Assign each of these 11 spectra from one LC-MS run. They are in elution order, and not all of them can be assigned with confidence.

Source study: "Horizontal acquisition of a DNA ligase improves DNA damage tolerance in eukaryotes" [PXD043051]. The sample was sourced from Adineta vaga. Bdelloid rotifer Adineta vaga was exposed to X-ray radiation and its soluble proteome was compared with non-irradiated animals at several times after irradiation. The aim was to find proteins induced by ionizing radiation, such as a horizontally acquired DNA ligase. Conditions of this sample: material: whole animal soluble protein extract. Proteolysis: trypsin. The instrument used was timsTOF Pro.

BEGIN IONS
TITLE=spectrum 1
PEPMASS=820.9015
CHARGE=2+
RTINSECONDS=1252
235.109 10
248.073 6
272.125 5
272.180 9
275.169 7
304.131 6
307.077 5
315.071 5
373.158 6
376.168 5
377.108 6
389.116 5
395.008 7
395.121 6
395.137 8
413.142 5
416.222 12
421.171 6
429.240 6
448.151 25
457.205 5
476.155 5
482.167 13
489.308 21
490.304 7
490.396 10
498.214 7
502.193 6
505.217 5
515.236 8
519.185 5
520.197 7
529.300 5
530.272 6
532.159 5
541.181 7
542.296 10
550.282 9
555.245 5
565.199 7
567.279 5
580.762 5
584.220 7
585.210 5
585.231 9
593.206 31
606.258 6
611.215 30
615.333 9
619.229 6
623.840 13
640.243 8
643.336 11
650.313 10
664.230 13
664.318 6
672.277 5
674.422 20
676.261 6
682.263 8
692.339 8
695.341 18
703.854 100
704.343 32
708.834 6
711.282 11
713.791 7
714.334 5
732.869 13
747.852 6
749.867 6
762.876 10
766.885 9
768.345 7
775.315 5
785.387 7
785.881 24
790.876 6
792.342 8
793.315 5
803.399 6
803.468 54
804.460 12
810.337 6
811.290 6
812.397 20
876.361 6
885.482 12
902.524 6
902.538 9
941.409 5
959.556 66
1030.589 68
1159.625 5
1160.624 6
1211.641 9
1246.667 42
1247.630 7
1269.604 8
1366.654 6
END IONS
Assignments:
275.169: y2+ +QK
489.308: y4+ +TI
674.422: y5+ +K[+57.0215]
803.468: y6+ +E
902.524: y7+ +V
959.556: y8+ +G
1030.589: y9+ +A
1159.625: y10+ +E
1246.667: y11+ +S
623.840: y11++
703.854: y12++ +C[+57.0215]
785.387: y13++ +Y
235.109: b2+ +AY
395.137: b3+ +C[+57.0215]
482.167: b4+ +S
611.215: b5+ +E
682.263: b6+ +A
1366.654: b12+
747.852: b13++ +Q
615.333: y11-NH3++
695.341: y12-NH3++
593.206: b5-H2O+
664.230: b6-H2O+
812.397: precursor-NH3++
448.151: internal C[+57.0215]SEA
529.300: internal EK[+57.0215]TI
1160.624: y10+ isotope
Best hit: AYC[+57.0215]SEAGVEK[+57.0215]TIQK, probability 75%; else another sequence or form, probability 25%

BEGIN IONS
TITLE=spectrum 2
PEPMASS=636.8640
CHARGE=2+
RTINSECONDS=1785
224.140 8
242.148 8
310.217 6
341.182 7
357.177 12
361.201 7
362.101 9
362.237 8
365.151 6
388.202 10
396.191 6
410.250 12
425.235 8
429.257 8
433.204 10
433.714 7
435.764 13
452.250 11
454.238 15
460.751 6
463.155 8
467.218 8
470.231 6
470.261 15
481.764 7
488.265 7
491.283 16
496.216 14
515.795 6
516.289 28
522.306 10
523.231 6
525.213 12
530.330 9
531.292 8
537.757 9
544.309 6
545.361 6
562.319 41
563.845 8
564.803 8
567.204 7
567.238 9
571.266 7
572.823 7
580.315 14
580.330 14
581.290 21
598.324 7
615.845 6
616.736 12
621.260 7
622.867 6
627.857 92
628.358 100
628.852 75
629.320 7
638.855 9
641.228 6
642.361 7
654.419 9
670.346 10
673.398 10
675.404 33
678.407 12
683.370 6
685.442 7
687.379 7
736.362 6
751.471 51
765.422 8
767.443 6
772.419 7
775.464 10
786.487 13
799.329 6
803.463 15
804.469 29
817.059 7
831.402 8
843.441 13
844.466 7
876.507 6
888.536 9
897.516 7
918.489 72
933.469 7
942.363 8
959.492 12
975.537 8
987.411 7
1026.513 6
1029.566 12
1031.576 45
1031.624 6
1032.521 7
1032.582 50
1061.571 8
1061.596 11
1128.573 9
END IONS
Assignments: none made
Best hit: no peptide assigned

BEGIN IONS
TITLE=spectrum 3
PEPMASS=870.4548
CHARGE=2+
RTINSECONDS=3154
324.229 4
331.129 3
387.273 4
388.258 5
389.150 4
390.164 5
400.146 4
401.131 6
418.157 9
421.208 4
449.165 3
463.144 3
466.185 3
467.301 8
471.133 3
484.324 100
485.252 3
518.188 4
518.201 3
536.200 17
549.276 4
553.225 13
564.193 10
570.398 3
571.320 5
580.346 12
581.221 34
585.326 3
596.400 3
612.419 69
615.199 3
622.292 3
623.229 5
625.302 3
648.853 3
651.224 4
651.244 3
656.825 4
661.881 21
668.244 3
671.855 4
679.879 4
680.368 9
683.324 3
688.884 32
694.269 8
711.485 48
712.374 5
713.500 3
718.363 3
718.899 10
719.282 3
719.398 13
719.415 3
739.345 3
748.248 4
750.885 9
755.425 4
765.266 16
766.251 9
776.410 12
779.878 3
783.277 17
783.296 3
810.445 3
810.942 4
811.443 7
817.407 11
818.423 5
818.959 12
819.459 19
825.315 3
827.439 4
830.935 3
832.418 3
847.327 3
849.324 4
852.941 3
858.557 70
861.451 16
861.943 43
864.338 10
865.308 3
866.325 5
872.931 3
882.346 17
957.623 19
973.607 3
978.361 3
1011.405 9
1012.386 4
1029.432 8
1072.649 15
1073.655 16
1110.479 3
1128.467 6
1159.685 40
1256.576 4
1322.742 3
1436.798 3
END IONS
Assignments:
387.273: y3+ +VVR[+14.0157]
484.324: y4+ +P
612.419: y5+ +K
711.485: y6+ +V
858.557: y7+ +F
957.623: y8+ +V
1072.649: y9+ +D
1159.685: y10+ +S
580.346: y10++
1322.742: y11+ +Y
661.881: y11++
1436.798: y12+ +N
718.899: y12++
776.410: y13++ +D
418.157: b4+
581.221: b5+ +Y
668.244: b6+ +S
783.277: b7+ +D
882.346: b8+ +V
1256.576: b11+ +FVK
467.301: y4-NH3+
818.423: y14-NH3++
400.146: b4-H2O+
401.131: b4-NH3+
564.193: b5-NH3+
651.224: b6-NH3+
765.266: b7-H2O+
766.251: b7-NH3+
864.338: b8-H2O+
1011.405: b9-H2O+
1012.386: b9-NH3+
1110.479: b10-H2O+
390.164: a4+
553.225: a5+
861.451: precursor-H2O++
861.943: precursor-NH3++
719.398: y12++ isotope
1073.655: y9+ isotope
Best hit: STDNYSDVFVKPVVR[+14.0157], probability 85%; else another sequence or form, probability 15%

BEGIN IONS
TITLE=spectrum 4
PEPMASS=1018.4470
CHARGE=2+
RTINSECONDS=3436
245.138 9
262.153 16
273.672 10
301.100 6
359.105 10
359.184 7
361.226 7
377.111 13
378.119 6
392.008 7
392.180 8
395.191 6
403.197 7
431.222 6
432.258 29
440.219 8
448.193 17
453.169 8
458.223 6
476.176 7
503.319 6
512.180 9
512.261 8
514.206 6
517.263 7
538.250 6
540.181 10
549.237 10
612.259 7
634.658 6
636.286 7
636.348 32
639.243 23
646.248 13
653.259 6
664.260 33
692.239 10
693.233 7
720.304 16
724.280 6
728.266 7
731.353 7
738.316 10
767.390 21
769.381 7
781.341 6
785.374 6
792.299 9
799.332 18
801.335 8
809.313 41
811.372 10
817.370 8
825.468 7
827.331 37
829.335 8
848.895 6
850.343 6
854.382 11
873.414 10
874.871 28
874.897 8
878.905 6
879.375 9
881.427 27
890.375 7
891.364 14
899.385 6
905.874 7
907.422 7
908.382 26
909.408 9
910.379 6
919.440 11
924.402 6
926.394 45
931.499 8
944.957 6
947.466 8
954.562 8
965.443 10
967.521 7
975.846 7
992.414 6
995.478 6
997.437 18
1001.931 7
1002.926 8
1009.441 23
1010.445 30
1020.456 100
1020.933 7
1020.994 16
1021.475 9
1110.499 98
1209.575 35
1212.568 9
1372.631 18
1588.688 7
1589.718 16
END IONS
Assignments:
262.153: y2+ +SR
361.226: y3+ +V
432.258: y4+ +A
636.348: y6+ +GF
767.390: y7+ +M
881.427: y8+ +N
995.478: y9+ +N
1110.499: y10+ +N[+0.9840]
1209.575: y11+ +V
1372.631: y12+ +Y
1588.688: y14+ +TD
874.871: y15++ +C[+57.0215]
924.402: y16++ +V
448.193: b4+
549.237: b5+ +T
664.260: b6+ +D
827.331: b7+ +Y
926.394: b8+ +V
646.248: b6-H2O+
809.313: b7-H2O+
908.382: b8-H2O+
799.332: a7+
1009.441: precursor-H2O++
359.105: internal C[+57.0215]TD-H2O
377.111: internal C[+57.0215]TD
540.181: internal C[+57.0215]TDY
Best hit: STVC[+57.0215]TDYVN[+0.9840]NNMGFAVSR, probability 80%; else STVC[+57.0215]TDYVNN[+0.9840]NMGFAVSR, probability 15%

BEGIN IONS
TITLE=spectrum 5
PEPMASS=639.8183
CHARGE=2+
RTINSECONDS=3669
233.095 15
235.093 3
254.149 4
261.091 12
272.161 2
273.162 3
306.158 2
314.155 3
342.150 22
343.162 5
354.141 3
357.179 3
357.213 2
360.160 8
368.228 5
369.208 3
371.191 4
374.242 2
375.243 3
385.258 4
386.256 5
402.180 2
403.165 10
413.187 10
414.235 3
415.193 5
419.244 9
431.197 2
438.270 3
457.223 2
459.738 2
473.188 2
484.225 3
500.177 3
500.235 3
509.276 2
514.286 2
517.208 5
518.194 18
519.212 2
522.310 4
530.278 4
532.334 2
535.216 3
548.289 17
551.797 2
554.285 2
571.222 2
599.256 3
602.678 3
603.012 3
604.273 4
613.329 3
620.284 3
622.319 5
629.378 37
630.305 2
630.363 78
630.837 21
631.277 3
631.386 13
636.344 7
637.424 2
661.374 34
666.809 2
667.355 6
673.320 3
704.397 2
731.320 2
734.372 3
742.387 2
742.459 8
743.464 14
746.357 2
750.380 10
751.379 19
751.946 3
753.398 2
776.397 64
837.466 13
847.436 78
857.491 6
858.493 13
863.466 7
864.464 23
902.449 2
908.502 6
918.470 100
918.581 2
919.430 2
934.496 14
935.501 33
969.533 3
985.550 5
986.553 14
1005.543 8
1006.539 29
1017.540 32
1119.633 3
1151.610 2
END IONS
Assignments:
306.158: y2+ +MR
419.244: y3+ +L
548.289: y4+ +E
661.374: y5+ +I
776.397: y6+ +D
847.436: y7+ +A
918.470: y8+ +A
459.738: y8++
1017.540: y9+ +V
509.276: y9++
261.091: b2+ +EM
360.160: b3+ +V
431.197: b4+ +A
530.278: y4-H2O+
342.150: b3-H2O+
413.187: b4-H2O+
484.225: b5-H2O+
599.256: b6-H2O+
233.095: a2+
630.305: precursor-H2O++
357.179: internal VAAD
371.191: internal AADI
Best hit: EMVAADIELMR isolated at M+1, probability 99%

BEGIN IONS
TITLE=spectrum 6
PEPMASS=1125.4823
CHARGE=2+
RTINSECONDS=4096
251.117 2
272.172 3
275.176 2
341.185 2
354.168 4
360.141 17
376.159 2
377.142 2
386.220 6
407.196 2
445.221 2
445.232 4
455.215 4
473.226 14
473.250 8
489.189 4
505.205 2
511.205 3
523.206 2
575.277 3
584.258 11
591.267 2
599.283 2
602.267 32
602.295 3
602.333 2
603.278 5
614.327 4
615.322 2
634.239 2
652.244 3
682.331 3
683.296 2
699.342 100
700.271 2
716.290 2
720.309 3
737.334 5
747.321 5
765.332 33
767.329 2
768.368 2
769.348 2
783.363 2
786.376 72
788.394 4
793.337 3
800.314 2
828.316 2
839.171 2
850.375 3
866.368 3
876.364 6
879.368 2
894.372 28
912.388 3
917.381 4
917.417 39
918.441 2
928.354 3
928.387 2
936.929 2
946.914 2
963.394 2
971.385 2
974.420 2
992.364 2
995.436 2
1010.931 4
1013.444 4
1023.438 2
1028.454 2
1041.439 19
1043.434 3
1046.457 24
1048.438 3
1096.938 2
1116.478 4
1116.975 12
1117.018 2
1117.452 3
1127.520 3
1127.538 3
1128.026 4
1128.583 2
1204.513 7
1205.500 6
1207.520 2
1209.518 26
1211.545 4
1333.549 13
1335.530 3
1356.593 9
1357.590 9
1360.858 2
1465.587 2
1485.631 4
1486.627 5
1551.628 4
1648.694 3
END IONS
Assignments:
272.172: y2+ +PR
386.220: y3+ +N
473.250: y4+ +S
602.295: y5+ +E
699.342: y6+ +P
786.376: y7+ +S
917.417: y8+ +M
1046.457: y9+ +E
1209.518: y10+ +Y
1356.593: y11+ +F
1485.631: y12+ +E
360.141: b3+ +TED[+14.0157]
473.226: b4+ +I
602.267: b5+ +E
765.332: b6+ +Y
894.372: b7+ +E
1041.439: b8+ +F
1204.513: b9+ +Y
1333.549: b10+ +E
1551.628: b12+ +MS
1648.694: b13+ +P
768.368: y7-H2O+
769.348: y7-NH3+
1028.454: y9-H2O+
455.215: b4-H2O+
584.258: b5-H2O+
747.321: b6-H2O+
876.364: b7-H2O+
1023.438: b8-H2O+
445.232: a4+
737.334: a6+
1013.444: a8+
1116.478: precursor-H2O++
1116.975: precursor-NH3++
1357.590: y11+ isotope
1486.627: y12+ isotope
Best hit: TED[+14.0157]IEYEFYEMSPESNPR, probability 55%; else TE[+14.0157]DIEYEFYEMSPESNPR, probability 35%

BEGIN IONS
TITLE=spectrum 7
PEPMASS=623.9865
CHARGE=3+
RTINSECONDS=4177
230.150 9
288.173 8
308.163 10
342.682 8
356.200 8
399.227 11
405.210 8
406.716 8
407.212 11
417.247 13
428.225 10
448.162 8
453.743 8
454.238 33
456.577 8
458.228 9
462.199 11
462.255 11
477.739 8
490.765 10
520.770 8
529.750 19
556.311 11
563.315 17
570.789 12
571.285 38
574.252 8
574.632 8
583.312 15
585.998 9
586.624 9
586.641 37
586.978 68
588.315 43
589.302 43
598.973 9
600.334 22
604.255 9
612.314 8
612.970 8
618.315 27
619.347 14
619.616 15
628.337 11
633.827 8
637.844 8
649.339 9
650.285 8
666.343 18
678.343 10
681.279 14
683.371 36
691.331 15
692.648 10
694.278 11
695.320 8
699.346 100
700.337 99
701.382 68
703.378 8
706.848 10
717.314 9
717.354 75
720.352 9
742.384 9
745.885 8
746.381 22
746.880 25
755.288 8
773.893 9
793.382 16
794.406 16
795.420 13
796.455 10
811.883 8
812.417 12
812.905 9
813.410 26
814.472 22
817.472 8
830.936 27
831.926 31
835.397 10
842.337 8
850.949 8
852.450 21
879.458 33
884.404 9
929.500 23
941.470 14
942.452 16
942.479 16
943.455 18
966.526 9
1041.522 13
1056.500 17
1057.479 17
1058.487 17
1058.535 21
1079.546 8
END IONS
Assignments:
417.247: y3+ +LER
588.315: y5+ +GN
699.346: y6+ +E[-18.0106]
812.417: y7+ +L
406.716: y7++
941.470: y8+ +E
1056.500: y9+ +D
230.150: b2+ +TK
600.334: b5+ +LEQ
701.382: b6+ +T
814.472: b7+ +L
929.500: b8+ +D
1058.535: b9+ +E
571.285: y5-NH3+
794.406: y7-H2O+
691.331: y12-NH3++
583.312: b5-NH3+
683.371: b6-H2O+
342.682: b6-NH3++
796.455: b7-H2O+
399.227: b7-NH3++
1041.522: b9-NH3+
520.770: b9-H2O++
618.315: precursor-NH3+++
458.228: internal QTLD
942.479: y8+ isotope
Best hit: TKLEQTLDELE[-18.0106]GNLER, probability 30%; else TKLEQTLDEIE[-18.0106]GNLER, probability 30%; else TKLEQTLDE[-18.0106]LEGNLER, probability 10%; else another sequence or form, probability 30%

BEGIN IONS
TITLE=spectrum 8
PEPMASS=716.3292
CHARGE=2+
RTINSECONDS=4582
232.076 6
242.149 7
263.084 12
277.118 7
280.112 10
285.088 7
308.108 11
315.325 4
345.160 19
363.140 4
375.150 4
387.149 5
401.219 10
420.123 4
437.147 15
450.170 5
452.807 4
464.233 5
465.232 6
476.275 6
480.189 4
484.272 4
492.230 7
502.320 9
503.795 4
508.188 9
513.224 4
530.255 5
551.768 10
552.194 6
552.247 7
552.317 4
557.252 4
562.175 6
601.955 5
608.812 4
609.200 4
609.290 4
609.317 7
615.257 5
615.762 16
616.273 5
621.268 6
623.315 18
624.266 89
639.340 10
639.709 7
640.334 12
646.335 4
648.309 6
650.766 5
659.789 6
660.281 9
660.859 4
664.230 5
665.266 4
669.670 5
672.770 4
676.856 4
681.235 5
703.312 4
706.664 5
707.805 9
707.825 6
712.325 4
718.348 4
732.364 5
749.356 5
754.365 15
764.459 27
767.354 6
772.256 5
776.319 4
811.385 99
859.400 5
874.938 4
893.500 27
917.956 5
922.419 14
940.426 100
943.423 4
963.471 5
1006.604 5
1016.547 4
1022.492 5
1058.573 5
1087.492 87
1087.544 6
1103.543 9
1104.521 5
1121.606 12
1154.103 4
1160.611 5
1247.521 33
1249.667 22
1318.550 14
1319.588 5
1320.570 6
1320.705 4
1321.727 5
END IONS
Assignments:
476.275: y4+
639.340: y5+ +Y
754.365: y6+ +D
811.385: y7+ +G
940.426: y8+ +E
1087.492: y9+ +F
1247.521: y10+ +C[+57.0215]
624.266: y10++
1318.550: y11+ +A
659.789: y11++
345.160: b3+ +IAC[+57.0215]
492.230: b4+ +F
621.268: b5+ +E
922.419: y8-H2O+
615.257: y10-H2O++
615.762: y10-NH3++
650.766: y11-H2O++
660.281: b6-H2O+
464.233: a4+
707.805: precursor-NH3++
232.076: internal AC[+57.0215]
277.118: internal FE
280.112: internal C[+57.0215]F-CO
308.108: internal C[+57.0215]F
437.147: internal C[+57.0215]FE
508.188: internal AC[+57.0215]FE
Best hit: IAC[+57.0215]FEGDYDTIK, probability 99%

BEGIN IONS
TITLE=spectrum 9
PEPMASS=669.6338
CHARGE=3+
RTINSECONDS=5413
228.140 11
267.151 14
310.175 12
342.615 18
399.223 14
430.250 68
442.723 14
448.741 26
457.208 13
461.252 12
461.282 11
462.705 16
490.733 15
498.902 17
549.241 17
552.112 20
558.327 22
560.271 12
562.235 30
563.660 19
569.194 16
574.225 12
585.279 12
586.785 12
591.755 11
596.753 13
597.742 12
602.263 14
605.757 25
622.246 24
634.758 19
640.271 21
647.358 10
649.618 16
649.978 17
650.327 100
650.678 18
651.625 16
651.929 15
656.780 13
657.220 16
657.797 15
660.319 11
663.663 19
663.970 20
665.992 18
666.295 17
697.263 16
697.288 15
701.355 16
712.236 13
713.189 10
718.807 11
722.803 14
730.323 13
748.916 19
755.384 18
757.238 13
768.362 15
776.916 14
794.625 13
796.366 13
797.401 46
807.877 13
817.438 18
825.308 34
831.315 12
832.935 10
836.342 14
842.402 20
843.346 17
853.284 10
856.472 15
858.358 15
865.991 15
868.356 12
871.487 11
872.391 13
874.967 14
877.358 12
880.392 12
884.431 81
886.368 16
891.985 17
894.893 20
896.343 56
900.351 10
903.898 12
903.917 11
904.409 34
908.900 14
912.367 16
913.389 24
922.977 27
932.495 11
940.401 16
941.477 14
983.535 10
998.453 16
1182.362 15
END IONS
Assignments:
430.250: y3+ +PWK
650.327: y5+ +GY
797.401: y6+ +F
884.431: y7+ +S
442.723: y7++
998.453: y8+ +N
796.366: y13++
903.898: y15++ +SQ
825.308: b7+
896.343: b8+ +A
490.733: y8-H2O++
894.893: y15-H2O++
663.970: precursor-NH3+++
Best hit: AESQLEEALNSFGYPWK + a calcium ion in place of two protons (+37.947 Da) (site open), probability 90%

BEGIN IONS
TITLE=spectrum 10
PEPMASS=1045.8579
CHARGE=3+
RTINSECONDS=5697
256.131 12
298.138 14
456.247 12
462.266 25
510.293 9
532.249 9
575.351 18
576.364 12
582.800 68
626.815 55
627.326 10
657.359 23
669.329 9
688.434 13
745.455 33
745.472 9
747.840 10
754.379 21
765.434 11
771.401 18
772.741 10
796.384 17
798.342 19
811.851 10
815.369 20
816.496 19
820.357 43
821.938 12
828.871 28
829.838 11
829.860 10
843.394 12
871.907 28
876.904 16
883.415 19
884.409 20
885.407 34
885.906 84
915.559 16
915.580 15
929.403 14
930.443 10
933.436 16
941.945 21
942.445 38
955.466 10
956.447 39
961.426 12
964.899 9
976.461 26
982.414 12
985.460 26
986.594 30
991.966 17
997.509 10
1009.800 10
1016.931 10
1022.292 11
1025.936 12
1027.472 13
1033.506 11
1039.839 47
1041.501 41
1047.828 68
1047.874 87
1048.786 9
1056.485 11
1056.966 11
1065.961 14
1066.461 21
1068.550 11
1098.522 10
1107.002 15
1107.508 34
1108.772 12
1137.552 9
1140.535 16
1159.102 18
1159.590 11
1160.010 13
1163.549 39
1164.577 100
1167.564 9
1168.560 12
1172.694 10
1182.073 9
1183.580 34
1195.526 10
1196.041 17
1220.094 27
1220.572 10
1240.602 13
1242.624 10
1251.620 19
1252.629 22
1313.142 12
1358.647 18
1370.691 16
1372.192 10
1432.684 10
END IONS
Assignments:
462.266: y4+
575.351: y5+ +L
688.434: y6+ +I
745.455: y7+ +G
816.496: y8+ +A
915.559: y9+ +V
986.594: y10+ +A
1172.694: y12+ +SV
765.434: y16++
1160.010: b20++
1195.526: b21++ +A
1065.961: b18-H2O++
1066.461: b18-NH3++
1039.839: precursor-NH3+++
Best hit: YREQYC[+57.0215]TFNDDIQGTASVAVAGILSSLR isolated at M+1, probability 65%; else YREQYC[+57.0215]TFN[+0.9840]DDIQGTASVAVAGILSSLR, probability 20%; else another sequence or form, probability 15%

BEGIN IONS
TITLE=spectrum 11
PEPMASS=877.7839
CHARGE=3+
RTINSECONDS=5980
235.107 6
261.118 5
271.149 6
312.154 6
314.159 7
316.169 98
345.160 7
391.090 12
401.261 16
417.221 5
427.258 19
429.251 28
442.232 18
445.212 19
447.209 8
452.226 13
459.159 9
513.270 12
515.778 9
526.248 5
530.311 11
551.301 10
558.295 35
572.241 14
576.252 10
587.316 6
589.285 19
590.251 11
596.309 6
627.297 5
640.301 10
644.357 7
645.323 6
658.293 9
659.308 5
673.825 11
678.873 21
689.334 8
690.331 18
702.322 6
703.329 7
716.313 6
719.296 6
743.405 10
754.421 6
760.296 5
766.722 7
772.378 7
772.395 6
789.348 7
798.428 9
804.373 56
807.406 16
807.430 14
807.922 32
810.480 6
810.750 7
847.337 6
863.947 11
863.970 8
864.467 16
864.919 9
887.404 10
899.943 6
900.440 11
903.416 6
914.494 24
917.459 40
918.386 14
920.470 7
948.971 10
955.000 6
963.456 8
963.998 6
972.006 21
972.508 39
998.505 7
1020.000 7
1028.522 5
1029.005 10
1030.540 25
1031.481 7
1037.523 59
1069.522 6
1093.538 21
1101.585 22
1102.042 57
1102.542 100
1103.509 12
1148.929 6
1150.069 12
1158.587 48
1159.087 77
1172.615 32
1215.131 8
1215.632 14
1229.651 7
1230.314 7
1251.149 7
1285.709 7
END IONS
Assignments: none made
Best hit: no reliable match